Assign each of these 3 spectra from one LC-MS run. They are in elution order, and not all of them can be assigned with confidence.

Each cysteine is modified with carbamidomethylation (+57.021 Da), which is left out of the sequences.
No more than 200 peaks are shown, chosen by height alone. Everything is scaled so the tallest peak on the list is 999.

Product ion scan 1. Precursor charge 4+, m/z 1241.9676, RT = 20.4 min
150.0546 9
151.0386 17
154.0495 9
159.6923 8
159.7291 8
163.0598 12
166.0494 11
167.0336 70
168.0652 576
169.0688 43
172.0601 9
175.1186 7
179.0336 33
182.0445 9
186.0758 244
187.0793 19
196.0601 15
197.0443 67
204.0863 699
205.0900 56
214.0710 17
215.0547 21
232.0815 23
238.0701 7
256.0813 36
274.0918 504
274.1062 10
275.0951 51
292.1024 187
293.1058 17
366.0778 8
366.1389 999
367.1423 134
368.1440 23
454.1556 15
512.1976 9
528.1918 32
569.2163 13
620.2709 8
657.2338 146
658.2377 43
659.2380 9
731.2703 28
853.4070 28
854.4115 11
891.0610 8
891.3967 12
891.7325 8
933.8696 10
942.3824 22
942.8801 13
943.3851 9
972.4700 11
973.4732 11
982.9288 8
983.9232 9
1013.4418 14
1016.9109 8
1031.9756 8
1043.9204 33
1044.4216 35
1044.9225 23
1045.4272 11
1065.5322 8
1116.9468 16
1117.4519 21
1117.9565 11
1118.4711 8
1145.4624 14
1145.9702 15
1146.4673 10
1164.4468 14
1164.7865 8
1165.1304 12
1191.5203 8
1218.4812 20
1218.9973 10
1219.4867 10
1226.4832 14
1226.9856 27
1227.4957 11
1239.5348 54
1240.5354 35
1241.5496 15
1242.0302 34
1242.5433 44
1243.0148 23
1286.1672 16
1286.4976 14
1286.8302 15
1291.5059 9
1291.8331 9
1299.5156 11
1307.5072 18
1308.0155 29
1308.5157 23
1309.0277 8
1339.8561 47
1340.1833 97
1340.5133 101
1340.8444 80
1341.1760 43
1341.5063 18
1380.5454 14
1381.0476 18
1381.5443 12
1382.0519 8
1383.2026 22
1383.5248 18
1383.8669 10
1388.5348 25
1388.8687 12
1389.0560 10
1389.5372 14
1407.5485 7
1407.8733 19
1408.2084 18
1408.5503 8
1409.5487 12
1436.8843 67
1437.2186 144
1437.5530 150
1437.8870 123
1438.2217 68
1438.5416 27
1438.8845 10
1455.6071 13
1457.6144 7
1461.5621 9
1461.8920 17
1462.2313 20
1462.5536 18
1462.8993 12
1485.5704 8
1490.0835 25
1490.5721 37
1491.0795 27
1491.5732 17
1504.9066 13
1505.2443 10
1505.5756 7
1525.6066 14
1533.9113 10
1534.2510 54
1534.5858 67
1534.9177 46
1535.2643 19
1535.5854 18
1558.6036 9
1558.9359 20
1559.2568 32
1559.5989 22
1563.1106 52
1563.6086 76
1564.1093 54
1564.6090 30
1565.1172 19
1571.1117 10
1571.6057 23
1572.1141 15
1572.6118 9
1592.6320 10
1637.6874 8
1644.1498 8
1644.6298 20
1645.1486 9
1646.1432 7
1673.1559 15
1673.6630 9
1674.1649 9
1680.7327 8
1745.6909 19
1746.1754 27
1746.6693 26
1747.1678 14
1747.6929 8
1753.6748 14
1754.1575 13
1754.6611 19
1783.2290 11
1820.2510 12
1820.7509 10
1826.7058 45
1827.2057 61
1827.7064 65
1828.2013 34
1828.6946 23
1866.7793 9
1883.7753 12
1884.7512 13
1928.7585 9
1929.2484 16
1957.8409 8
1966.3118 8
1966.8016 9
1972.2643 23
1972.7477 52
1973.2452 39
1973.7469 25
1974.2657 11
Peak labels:
- y7, 853.4070
- y8 +C, 1013.4418
- y10 +PE, 1239.5348
- y12 +SE, 1455.6071
- ox HexNAc-2H2O, 168.0652
- ox HexNAc-H2O, 186.0758
- ox HexNAc, 204.0863
- ox NeuAc-H2O, 274.0918
- ox NeuAc, 292.1024
- ox HexHexNAc, 366.1389
- ox Hex2HexNAc, 528.1918
- ox HexHexNAcNeuAc, 657.2338
- Y0++, 942.3824
- Y1++, 1043.9204
- Y1+Fuc++, 1116.9468
- Y2++, 1145.4624
- Y2+Fuc++, 1218.4812
- Y3++, 1226.4832
- Y4++, 1307.5072
- Y5++, 1388.5348
- ox HexNAc-2H2O isotope, 169.0688
- ox HexNAc-H2O isotope, 187.0793
- ox HexNAc isotope, 205.0900
- ox NeuAc-H2O isotope, 275.0951
- ox NeuAc isotope, 293.1058
- ox HexHexNAc isotope, 367.1423
- ox HexHexNAc 2nd isotope, 368.1440
- ox HexHexNAcNeuAc isotope, 658.2377
- ox HexHexNAcNeuAc 2nd isotope, 659.2380
- y7 isotope, 854.4115
- Y0++ isotope, 942.8801
- Y0++ 2nd isotope, 943.3851
- Y1++ isotope, 1044.4216
- Y1++ 2nd isotope, 1044.9225
- Y1++ 3rd isotope, 1045.4272
- Y1+Fuc++ isotope, 1117.4519
- Y1+Fuc++ 2nd isotope, 1117.9565
- Y2++ isotope, 1145.9702
- Y2++ 2nd isotope, 1146.4673
- Y3++ isotope, 1226.9856
- Y3++ 2nd isotope, 1227.4957
- y10 isotope, 1240.5354
- y10 2nd isotope, 1241.5496
- Y4++ isotope, 1308.0155
- Y4++ 2nd isotope, 1308.5157
- Y4++ 3rd isotope, 1309.0277
Sequence: GPN(+3081.09)CSEPECPGNCHLR (probable, 90%)
Intensity explained: 55%; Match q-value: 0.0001; Neutral mass: 4963.841 Da; Residues the ladder does not order: G1-C4, S5-E6, P7-E8, P10-R16

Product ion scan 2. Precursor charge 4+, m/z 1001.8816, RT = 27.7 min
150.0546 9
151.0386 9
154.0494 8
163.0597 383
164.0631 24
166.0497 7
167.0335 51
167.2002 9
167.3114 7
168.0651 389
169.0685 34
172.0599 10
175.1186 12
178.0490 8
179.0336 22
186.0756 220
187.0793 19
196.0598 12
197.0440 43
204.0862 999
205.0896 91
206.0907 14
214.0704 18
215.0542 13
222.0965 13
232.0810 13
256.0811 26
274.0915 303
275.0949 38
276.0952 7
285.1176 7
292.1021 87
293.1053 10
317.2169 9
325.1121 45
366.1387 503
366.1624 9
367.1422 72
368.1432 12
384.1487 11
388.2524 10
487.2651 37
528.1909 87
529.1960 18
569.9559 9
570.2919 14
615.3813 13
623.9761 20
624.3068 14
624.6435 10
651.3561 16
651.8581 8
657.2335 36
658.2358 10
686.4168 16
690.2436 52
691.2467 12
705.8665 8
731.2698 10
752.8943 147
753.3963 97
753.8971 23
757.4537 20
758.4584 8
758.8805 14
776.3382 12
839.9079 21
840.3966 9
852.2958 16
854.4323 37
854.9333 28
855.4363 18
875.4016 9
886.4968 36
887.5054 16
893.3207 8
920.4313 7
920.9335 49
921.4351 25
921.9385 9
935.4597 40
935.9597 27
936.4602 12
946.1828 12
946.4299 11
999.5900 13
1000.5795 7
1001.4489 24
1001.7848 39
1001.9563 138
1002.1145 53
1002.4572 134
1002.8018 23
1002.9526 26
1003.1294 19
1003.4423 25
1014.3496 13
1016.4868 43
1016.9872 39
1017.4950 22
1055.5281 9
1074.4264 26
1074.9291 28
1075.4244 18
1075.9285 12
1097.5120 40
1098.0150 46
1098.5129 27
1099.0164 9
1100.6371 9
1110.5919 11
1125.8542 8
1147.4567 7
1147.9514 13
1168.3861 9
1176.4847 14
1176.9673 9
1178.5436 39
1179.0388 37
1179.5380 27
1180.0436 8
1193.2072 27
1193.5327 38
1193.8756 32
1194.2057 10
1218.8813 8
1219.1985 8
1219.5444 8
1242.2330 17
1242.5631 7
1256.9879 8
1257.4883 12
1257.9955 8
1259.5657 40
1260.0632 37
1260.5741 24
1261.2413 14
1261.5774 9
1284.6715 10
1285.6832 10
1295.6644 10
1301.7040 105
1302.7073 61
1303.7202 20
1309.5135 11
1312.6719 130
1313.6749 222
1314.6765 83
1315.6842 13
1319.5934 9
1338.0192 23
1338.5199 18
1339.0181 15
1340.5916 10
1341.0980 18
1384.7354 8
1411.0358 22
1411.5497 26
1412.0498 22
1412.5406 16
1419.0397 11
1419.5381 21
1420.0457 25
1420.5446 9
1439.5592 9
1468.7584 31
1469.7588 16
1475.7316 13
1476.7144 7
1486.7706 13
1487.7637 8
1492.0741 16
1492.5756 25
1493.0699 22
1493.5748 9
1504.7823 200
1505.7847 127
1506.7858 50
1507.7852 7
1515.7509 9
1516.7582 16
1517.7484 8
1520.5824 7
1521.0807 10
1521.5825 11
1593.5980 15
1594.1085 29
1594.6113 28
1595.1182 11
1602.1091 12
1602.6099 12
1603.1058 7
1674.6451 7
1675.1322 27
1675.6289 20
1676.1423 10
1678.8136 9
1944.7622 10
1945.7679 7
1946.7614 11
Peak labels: no ion series assigned
Sequence: none found
Neutral mass: 4003.497 Da

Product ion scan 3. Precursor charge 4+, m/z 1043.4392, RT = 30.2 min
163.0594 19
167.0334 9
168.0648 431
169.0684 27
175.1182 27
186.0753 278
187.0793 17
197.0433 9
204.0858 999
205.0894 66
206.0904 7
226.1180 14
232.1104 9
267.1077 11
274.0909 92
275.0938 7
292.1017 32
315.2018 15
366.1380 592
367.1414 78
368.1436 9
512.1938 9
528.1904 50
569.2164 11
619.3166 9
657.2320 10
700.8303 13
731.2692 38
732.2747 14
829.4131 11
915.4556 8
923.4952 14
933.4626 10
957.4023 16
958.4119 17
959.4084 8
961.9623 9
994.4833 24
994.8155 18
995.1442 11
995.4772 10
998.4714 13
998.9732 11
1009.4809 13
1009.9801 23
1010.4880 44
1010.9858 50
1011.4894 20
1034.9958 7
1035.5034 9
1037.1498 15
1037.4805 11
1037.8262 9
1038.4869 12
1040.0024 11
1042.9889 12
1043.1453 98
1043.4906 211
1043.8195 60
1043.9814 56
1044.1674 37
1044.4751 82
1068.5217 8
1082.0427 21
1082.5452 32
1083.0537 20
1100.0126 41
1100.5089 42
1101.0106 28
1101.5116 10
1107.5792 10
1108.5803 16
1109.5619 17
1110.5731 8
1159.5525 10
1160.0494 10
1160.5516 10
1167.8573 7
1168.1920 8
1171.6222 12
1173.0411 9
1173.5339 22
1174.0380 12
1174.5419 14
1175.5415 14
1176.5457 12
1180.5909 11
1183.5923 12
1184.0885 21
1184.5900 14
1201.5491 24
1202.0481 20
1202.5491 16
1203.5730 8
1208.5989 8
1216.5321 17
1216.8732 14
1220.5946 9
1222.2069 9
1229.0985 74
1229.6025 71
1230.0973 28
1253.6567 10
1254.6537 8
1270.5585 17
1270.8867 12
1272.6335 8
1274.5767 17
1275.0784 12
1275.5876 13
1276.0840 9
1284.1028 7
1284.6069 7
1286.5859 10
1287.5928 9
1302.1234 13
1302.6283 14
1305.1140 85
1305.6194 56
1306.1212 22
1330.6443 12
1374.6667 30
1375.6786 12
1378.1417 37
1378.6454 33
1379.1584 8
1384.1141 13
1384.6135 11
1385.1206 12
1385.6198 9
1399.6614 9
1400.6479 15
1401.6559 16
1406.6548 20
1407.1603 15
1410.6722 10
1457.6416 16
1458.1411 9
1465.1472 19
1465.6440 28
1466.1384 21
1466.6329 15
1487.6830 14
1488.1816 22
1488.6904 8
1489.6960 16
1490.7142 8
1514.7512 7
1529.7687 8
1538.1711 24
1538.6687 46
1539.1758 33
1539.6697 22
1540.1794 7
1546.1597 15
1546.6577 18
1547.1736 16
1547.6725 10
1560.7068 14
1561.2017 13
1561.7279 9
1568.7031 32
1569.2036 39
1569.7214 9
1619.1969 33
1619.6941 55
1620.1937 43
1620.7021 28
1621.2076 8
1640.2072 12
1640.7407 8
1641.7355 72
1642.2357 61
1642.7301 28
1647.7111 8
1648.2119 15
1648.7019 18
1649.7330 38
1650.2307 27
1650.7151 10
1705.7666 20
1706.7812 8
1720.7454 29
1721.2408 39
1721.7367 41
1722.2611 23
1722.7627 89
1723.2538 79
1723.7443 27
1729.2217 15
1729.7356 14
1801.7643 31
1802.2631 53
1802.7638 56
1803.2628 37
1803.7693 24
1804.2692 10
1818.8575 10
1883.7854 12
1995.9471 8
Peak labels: no ion series assigned
Sequence: unidentified
Neutral mass: 4169.728 Da

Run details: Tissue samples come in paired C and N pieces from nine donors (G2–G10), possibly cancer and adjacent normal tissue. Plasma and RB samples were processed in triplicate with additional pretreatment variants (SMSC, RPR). Enzyme used for proteolysis: trypsin. Which fragmentation method? HCD.